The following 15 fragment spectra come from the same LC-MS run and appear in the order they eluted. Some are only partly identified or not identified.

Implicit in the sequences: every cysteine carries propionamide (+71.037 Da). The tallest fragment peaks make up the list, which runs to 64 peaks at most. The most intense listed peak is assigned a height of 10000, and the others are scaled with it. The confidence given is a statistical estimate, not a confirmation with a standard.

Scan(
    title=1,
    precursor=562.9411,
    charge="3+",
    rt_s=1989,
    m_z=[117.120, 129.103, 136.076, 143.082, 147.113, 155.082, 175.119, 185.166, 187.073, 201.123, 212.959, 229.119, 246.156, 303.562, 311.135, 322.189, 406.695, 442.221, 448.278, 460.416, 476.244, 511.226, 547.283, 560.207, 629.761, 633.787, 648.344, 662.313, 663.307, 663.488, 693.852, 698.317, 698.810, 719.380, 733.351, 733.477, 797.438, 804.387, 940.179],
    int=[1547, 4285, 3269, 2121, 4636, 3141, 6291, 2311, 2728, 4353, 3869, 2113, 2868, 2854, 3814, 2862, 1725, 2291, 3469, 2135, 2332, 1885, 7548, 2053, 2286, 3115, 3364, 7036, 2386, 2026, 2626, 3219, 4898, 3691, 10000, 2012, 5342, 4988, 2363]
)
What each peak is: [(175.119, "y(1)"), (246.156, "y(2)"), (476.244, "y(4)"), (547.283, "y(5)"), (662.313, "y(6)"), (733.351, "y(7)"), (804.387, "y(8)"), (311.135, "b(3)-H2O")]
Peptide call: EAQQALGNAAADATEAR [90%]
Species: Bos taurus; Measured neutral mass: 1685.801 Da

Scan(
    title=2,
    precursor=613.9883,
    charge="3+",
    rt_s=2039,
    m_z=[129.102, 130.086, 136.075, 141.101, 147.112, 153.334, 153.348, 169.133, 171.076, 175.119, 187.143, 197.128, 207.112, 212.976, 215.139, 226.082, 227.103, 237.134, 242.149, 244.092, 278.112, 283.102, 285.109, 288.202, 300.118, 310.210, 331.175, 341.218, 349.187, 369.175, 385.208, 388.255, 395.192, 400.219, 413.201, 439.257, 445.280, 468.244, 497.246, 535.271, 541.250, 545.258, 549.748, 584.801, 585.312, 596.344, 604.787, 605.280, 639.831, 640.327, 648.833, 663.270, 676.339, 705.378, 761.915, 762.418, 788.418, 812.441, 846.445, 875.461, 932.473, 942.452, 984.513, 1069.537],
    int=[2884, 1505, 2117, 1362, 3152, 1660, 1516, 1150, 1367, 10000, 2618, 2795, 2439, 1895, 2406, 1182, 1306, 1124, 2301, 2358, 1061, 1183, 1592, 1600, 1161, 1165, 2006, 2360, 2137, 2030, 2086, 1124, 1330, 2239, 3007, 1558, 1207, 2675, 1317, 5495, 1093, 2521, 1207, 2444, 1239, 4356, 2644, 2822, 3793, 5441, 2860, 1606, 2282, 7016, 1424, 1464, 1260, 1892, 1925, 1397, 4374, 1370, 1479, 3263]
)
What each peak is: [(147.112, "y(1)"), (445.280, "y(4)"), (788.418, "y(8)"), (875.461, "y(9)"), (932.473, "y(10)"), (1069.537, "y(11)"), (535.271, "y(11)++"), (584.801, "y(12)++"), (648.833, "y(13)++"), (705.378, "y(14)++"), (761.915, "y(15)++"), (812.441, "y(16)++"), (129.102, "y(1)-H2O"), (130.086, "y(1)-NH3"), (639.831, "y(13)-H2O++"), (640.327, "y(13)-NH3++"), (300.118, "b(3)-H2O"), (413.201, "b(4)-H2O"), (341.218, "int(IQV)"), (762.418, "y(15)++ 13C")]
Peptide call: ESTLIQVHGSSGAQLNAK [99%]
Species: Bos taurus; Measured neutral mass: 1838.943 Da

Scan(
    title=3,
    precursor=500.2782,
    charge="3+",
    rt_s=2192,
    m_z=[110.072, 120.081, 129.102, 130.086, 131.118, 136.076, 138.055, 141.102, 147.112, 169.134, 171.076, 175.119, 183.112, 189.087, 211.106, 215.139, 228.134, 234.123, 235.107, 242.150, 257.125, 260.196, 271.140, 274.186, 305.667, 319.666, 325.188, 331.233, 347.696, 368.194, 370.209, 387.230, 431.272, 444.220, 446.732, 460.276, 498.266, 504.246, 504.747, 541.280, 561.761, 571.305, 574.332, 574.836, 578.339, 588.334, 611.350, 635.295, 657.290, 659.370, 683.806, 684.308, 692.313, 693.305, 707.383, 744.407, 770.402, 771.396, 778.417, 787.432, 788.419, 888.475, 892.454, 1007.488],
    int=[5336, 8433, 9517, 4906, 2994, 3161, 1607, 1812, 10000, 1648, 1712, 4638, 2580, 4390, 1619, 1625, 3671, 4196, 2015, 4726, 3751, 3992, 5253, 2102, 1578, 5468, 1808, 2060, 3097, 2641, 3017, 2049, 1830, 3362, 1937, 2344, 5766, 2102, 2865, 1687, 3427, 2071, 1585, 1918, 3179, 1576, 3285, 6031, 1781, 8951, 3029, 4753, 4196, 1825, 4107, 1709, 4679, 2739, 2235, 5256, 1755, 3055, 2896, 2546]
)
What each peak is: [(147.112, "y(1)"), (260.196, "y(2)"), (331.233, "y(3)"), (460.276, "y(4)"), (588.334, "y(5)"), (659.370, "y(6)"), (787.432, "y(7)"), (888.475, "y(8)"), (242.150, "b(2)"), (370.209, "b(3)"), (498.266, "b(4)"), (611.350, "b(5)"), (129.102, "y(1)-H2O"), (130.086, "y(1)-NH3"), (571.305, "y(5)-NH3"), (770.402, "y(7)-NH3")]
Peptide call: LQQQLTQAQEALK [99%]
Species: Bos taurus; Measured neutral mass: 1497.813 Da
Probably co-isolated: INFDDNAEFRQK (3+), giving b(2) 228.134, y(3) 431.272, y(4) 578.339, y(5) 707.383, y(6) 778.417, y(8) 1007.488

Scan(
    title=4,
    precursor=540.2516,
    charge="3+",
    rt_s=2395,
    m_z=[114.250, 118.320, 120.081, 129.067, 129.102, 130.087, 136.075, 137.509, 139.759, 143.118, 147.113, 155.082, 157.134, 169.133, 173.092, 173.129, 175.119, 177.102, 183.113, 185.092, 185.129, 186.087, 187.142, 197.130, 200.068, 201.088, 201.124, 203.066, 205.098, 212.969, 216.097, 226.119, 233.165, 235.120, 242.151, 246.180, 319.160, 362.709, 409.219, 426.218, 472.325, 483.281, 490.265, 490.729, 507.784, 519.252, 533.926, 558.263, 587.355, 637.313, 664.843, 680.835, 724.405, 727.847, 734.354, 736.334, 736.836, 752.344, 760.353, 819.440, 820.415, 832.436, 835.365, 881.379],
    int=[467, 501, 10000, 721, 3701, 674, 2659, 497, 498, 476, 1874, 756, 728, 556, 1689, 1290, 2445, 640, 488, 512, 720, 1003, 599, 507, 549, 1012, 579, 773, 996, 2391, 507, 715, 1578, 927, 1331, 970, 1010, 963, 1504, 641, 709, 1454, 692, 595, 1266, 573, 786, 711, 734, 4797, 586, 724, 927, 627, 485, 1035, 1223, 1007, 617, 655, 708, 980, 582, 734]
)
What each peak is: [(175.119, "y(1)"), (409.219, "y(3)"), (637.313, "y(5)"), (319.160, "y(5)++"), (752.344, "y(6)"), (881.379, "y(7)"), (736.334, "y(12)++"), (205.098, "b(2)"), (177.102, "a(2)"), (120.081, "immonium F"), (136.075, "immonium Y"), (736.836, "y(12)++ 13C")]
Peptide call: FGQYNKEDPMSFR [90%]
Species: Bos taurus; Measured neutral mass: 1617.733 Da

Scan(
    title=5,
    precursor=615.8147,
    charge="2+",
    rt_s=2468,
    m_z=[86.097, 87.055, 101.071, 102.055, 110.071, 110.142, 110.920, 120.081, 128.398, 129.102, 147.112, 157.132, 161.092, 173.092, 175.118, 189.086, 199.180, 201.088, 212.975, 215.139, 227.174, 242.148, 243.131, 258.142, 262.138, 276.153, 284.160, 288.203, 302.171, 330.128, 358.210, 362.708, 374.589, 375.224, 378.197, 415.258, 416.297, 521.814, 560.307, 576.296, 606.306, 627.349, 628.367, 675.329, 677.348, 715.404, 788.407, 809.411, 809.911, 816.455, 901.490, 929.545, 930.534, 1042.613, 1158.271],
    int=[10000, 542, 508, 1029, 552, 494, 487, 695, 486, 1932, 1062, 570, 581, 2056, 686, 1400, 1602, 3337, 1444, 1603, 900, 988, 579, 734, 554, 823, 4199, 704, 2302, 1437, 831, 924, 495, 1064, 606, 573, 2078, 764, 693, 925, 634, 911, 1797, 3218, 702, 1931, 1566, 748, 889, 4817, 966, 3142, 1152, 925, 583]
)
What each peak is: [(147.112, "y(1)"), (262.138, "y(2)"), (560.307, "y(5)"), (675.329, "y(6)"), (788.407, "y(7)"), (901.490, "y(8)"), (201.088, "b(2)"), (330.128, "b(3)"), (129.102, "y(1)-H2O"), (173.092, "a(2)"), (86.097, "immonium L/I"), (101.071, "immonium Q"), (102.055, "immonium E")]
Peptide call: AEELLDGIQDK [99%]
Species: Bos taurus; Measured neutral mass: 1229.615 Da

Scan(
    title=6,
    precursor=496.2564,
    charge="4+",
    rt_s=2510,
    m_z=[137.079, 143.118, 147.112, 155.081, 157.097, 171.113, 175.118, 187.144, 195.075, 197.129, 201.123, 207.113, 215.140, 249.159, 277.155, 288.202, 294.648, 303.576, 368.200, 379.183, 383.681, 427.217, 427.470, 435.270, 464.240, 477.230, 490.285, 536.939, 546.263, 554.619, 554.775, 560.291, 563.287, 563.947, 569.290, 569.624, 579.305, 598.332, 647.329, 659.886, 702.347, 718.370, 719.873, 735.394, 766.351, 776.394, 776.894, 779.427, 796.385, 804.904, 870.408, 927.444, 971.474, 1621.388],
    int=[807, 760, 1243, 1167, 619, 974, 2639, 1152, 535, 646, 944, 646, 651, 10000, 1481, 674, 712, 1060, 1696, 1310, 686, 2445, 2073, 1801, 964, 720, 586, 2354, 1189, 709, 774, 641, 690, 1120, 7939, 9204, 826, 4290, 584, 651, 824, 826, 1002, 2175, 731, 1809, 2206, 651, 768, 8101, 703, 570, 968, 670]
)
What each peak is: [(175.118, "y(1)"), (288.202, "y(2)"), (435.270, "y(3)"), (598.332, "y(4)"), (735.394, "y(5)"), (368.200, "y(5)++"), (776.394, "y(12)++"), (804.904, "y(13)++"), (536.939, "y(13)+++"), (569.290, "y(14)+++"), (427.217, "y(14)++++"), (277.155, "b(2)"), (718.370, "y(5)-NH3"), (796.385, "y(13)-NH3++"), (249.159, "a(2)"), (155.081, "int(PG)"), (427.470, "y(14)++++ 13C"), (569.624, "y(14)+++ 13C"), (776.894, "y(12)++ 13C")]
Peptide call: LYPGNYRPNATHYFLR [99%]
Species: Bos taurus; Measured neutral mass: 1980.996 Da

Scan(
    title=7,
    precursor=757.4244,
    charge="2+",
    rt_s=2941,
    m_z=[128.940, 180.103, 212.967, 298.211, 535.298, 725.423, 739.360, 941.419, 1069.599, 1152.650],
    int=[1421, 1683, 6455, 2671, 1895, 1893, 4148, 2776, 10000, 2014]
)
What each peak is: [(1069.599, "y(9)"), (535.298, "y(9)++"), (298.211, "b(3)"), (725.423, "p-CH4SO++")]
Peptide call: IALM[Oxidation]PLLQAEKDR [60%]; else something unlisted [40%]
Measured neutral mass: 1512.834 Da

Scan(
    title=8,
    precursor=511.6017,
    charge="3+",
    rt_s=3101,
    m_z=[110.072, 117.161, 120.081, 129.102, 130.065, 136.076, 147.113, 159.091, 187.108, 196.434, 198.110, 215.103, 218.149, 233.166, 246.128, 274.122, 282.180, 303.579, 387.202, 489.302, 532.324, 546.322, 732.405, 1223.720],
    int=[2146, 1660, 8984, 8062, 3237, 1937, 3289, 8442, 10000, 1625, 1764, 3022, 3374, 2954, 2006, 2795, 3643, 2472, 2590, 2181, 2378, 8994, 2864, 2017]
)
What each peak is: [(147.113, "y(1)"), (218.149, "y(2)"), (489.302, "y(5)"), (546.322, "y(6)"), (732.405, "y(7)"), (274.122, "b(2)"), (387.202, "b(3)"), (129.102, "y(1)-H2O"), (246.128, "a(2)"), (159.091, "immonium W")]
Peptide call: VCIVGSGNWGSAIAK [99%]
Species: Bos taurus; Measured neutral mass: 1531.783 Da

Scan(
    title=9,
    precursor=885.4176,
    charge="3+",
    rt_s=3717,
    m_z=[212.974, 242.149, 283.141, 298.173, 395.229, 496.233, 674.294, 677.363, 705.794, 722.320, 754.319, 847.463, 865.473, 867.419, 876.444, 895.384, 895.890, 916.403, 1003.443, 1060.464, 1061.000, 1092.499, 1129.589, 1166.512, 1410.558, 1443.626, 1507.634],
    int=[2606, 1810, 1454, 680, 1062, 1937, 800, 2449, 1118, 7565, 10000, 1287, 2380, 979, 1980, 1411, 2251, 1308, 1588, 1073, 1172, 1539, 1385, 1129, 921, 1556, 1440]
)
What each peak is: [(496.233, "y(3)"), (916.403, "y(7)"), (1003.443, "y(8)"), (1166.512, "y(9)"), (1410.558, "y(11)"), (705.794, "y(11)++"), (1507.634, "y(12)"), (754.319, "y(12)++"), (895.384, "y(15)++"), (1092.499, "y(19)++"), (242.149, "b(2)"), (865.473, "b(8)"), (1443.626, "y(12)-CH4SO"), (722.320, "y(12)-CH4SO++"), (847.463, "b(8)-H2O"), (1129.589, "b(11)-H2O"), (283.141, "int(PGQ)"), (395.229, "int(PPSL)"), (895.890, "y(15)++ 13C")]
Peptide call: LQTQPPSLPGQPPM[Oxidation]YSGTFDCFR [90%]
Species: Bos taurus; Measured neutral mass: 2653.231 Da

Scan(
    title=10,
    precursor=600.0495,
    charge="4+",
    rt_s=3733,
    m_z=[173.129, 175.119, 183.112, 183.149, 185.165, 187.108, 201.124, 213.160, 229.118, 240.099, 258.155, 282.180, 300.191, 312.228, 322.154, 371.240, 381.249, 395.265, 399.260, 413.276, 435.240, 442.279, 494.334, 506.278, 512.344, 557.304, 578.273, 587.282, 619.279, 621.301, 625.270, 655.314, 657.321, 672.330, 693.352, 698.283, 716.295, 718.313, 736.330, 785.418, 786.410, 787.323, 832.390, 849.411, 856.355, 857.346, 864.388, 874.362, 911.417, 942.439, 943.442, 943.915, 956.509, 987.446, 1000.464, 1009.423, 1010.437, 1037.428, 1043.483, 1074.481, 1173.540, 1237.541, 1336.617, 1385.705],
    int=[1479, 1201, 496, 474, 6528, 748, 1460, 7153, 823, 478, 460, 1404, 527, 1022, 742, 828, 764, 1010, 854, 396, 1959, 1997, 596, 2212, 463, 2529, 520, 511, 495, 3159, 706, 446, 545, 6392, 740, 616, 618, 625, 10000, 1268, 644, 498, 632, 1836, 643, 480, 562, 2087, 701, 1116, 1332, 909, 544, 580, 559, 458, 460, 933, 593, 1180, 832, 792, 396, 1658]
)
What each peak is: [(175.119, "y(1)"), (322.154, "y(2)"), (435.240, "y(3)"), (506.278, "y(4)"), (621.301, "y(5)"), (736.330, "y(6)"), (849.411, "y(7)"), (864.388, "y(15)++"), (1043.483, "y(19)++"), (213.160, "b(2)"), (312.228, "b(3)"), (399.260, "b(4)"), (512.344, "b(5)"), (1385.705, "b(14)"), (693.352, "b(14)++"), (258.155, "y(2)-CH4SO"), (371.240, "y(3)-CH4SO"), (442.279, "y(4)-CH4SO"), (557.304, "y(5)-CH4SO"), (672.330, "y(6)-CH4SO"), (718.313, "y(6)-H2O"), (785.418, "y(7)-CH4SO"), (832.390, "y(7)-NH3"), (381.249, "b(4)-H2O"), (494.334, "b(5)-H2O"), (185.165, "a(2)"), (173.129, "int(SL-CO)"), (183.112, "int(SL-H2O)"), (187.108, "int(VS)"), (201.124, "int(SL)"), (229.118, "int(LD)"), (282.180, "int(LVS-H2O)"), (300.191, "int(LVS)"), (413.276, "int(LVSL)")]
Peptide call: VLVSLSAGGRDESNYLDDALM[Oxidation]R [99%]
Species: Bos taurus; Measured neutral mass: 2396.169 Da

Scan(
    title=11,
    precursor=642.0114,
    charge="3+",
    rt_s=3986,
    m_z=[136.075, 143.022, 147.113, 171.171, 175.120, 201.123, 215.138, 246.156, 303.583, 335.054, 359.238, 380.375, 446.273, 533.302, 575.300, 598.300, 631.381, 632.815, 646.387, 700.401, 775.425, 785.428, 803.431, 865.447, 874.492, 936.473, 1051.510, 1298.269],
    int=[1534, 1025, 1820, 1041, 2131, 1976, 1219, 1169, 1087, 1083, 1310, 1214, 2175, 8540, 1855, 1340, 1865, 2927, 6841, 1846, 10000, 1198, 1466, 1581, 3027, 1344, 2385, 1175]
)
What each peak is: [(175.120, "y(1)"), (246.156, "y(2)"), (359.238, "y(3)"), (446.273, "y(4)"), (533.302, "y(5)"), (646.387, "y(6)"), (775.425, "y(7)"), (874.492, "y(8)"), (631.381, "b(5)"), (865.447, "b(7)"), (936.473, "b(8)"), (575.300, "b(10)++"), (700.401, "b(6)-H2O"), (201.123, "int(LS)")]
Peptide call: KLEFLSM[Oxidation]ANVELSSLAR [99%]
Species: Bos taurus; Measured neutral mass: 1923.012 Da

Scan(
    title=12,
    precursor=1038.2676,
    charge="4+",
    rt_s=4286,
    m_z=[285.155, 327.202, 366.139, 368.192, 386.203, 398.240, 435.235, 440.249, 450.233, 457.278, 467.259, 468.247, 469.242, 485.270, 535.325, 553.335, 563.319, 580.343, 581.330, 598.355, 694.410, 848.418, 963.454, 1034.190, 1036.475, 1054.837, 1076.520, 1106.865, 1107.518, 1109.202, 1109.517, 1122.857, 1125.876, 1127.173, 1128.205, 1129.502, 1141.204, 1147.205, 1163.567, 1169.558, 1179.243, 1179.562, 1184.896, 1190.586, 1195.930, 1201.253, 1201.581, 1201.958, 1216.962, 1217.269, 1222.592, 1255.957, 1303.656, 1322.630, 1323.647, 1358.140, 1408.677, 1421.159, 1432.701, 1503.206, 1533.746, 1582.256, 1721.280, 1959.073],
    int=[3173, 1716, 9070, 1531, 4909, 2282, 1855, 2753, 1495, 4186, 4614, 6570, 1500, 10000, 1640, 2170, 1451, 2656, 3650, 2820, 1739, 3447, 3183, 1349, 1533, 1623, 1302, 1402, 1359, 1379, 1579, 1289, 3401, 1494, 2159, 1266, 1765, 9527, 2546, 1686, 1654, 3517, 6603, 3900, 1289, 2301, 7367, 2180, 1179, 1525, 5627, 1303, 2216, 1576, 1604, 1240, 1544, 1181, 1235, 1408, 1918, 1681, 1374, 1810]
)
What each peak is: [(435.235, "y(3)"), (848.418, "y(7)"), (963.454, "y(8)"), (1076.520, "y(9)"), (1190.586, "y(10)"), (1303.656, "y(11)"), (1432.701, "y(12)"), (1533.746, "y(13)"), (1201.581, "y(21)++"), (1322.630, "y(24)++"), (1358.140, "y(25)++"), (1408.677, "y(26)++"), (1054.837, "y(30)+++"), (1109.202, "y(31)+++"), (1128.205, "y(32)+++"), (1147.205, "y(33)+++"), (1184.896, "y(34)+++"), (1222.592, "y(35)+++"), (386.203, "b(4)"), (485.270, "b(5)"), (598.355, "b(6)"), (368.192, "b(4)-H2O"), (467.259, "b(5)-H2O"), (468.247, "b(5)-NH3"), (580.343, "b(6)-H2O"), (581.330, "b(6)-NH3"), (694.410, "b(7)-NH3"), (457.278, "a(5)"), (285.155, "int(ANV)"), (327.202, "int(NVI)"), (398.240, "int(LANV)")]
Peptide call: SLANVILGGYGTTSTAGGKPM[Oxidation]EISGTHTEINLDNAIDM[Oxidation]IR [90%]
Species: Bos taurus; Measured neutral mass: 4149.041 Da

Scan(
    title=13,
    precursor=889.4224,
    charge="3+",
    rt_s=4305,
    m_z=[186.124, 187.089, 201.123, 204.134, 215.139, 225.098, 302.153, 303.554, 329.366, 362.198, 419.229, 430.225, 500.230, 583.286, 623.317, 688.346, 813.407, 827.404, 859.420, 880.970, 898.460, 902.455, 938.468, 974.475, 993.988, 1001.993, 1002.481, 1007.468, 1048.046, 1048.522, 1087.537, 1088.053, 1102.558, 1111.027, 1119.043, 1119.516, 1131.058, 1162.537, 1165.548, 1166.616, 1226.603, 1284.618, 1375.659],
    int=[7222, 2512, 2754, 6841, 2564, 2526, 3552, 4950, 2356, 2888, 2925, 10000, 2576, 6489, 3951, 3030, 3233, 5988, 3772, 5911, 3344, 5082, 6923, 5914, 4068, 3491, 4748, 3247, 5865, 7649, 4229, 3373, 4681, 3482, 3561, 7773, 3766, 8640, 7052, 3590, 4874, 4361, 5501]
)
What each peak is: [(204.134, "y(2)"), (362.198, "y(4)"), (419.229, "y(5)"), (623.317, "y(7)"), (827.404, "y(9)"), (974.475, "y(10)"), (1102.558, "y(11)"), (1375.659, "y(14)"), (688.346, "y(14)++"), (902.455, "y(18)++"), (1001.993, "y(20)++"), (1119.043, "y(22)++"), (1162.537, "y(23)++"), (186.124, "y(2)-H2O"), (1284.618, "b(13)-CH4SO")]
Peptide call: VGWSSM[Oxidation]QASLDLGTDKFGFGFGGTGK [90%]
Species: Bos taurus; Measured neutral mass: 2665.245 Da

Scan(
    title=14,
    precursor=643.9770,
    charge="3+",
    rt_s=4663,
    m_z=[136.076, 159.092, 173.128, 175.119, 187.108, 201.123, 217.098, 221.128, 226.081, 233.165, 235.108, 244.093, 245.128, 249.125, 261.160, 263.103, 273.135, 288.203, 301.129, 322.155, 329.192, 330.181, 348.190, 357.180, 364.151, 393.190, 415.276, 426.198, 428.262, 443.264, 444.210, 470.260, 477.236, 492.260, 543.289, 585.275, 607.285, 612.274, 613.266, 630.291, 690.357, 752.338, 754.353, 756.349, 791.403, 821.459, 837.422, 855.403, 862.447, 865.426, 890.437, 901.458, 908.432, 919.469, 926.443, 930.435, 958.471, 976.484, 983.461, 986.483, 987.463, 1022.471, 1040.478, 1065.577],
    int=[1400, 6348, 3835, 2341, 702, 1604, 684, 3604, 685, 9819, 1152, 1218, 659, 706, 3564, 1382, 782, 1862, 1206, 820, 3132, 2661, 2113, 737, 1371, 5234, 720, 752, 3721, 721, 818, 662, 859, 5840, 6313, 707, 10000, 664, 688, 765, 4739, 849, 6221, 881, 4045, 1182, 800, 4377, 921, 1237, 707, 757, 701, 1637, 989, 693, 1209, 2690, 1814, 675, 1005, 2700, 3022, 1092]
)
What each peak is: [(175.119, "y(1)"), (322.155, "y(2)"), (393.190, "y(3)"), (492.260, "y(4)"), (607.285, "y(5)"), (754.353, "y(6)"), (855.403, "y(7)"), (926.443, "y(8)"), (983.461, "y(9)"), (1040.478, "y(10)"), (261.160, "b(2)"), (348.190, "b(3)"), (890.437, "b(7)"), (329.192, "y(3)-CH4SO"), (428.262, "y(4)-CH4SO"), (543.289, "y(5)-CH4SO"), (690.357, "y(6)-CH4SO"), (791.403, "y(7)-CH4SO"), (908.432, "y(8)-H2O"), (919.469, "y(9)-CH4SO"), (976.484, "y(10)-CH4SO"), (1022.471, "y(10)-H2O"), (330.181, "b(3)-H2O"), (443.264, "b(4)-H2O"), (930.435, "b(8)-NH3"), (986.483, "b(9)-H2O"), (987.463, "b(9)-NH3"), (233.165, "a(2)"), (862.447, "a(7)"), (173.128, "int(SI-CO)"), (201.123, "int(SI)"), (217.098, "int(FS-H2O)"), (221.128, "int(TF-CO)"), (226.081, "int(EN-H2O)"), (235.108, "int(FS)"), (244.093, "int(EN)"), (249.125, "int(TF)"), (263.103, "int(FD)"), (273.135, "int(NW-CO)"), (301.129, "int(NW)"), (364.151, "int(TFD)"), (444.210, "int(SIEN)"), (477.236, "int(FSIE)"), (159.092, "immonium W")]
Peptide call: LFSIENWGGATFDVAM[Oxidation]R [99%]
Species: Bos taurus; Measured neutral mass: 1928.909 Da

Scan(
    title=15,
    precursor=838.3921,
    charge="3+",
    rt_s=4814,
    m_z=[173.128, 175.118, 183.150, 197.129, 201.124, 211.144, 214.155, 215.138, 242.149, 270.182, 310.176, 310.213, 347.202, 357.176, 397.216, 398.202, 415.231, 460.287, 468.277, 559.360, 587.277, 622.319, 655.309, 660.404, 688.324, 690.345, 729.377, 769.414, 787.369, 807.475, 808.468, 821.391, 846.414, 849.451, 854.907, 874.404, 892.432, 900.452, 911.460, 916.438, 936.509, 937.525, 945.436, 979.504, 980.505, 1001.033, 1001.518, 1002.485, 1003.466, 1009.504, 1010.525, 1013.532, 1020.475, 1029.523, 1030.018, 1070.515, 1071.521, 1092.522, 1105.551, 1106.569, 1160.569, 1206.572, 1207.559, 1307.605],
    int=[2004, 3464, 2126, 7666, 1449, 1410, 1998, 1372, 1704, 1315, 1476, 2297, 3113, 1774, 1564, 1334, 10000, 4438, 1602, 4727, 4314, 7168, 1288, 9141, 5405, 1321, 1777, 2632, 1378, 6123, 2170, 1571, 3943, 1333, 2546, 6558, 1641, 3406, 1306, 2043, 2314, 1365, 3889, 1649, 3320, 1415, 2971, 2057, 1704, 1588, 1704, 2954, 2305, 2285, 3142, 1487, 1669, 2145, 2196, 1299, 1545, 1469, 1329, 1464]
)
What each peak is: [(415.231, "y(4)"), (587.277, "y(6)"), (688.324, "y(7)"), (874.404, "y(8)"), (945.436, "y(9)"), (1092.522, "y(10)"), (242.149, "b(2)"), (690.345, "b(6)"), (821.391, "b(7)"), (892.432, "b(8)"), (1020.475, "b(9)"), (1206.572, "b(10)"), (1307.605, "b(11)"), (397.216, "y(4)-H2O"), (398.202, "y(4)-NH3"), (1002.485, "b(9)-H2O"), (1003.466, "b(9)-NH3"), (214.155, "a(2)")]
Peptide call: QLSLTM[Oxidation]MAQWTNFAWTGDPNGK [85%]; else QLSLTMM[Oxidation]AQWTNFAWTGDPNGK [10%]
Positional isomers that this scan does not fully resolve.
Species: Bos taurus; Measured neutral mass: 2512.154 Da

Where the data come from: Sample from Bos taurus. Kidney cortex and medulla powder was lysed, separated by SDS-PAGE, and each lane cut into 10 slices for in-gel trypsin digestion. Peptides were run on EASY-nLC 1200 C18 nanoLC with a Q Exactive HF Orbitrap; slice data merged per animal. Experimental condition: strain: German Holstein; material: kidney cortex and medulla; medium: total mixed ration, 15% crude protein. Proteolysis was carried out with trypsin. Instrument: Q Exactive HF.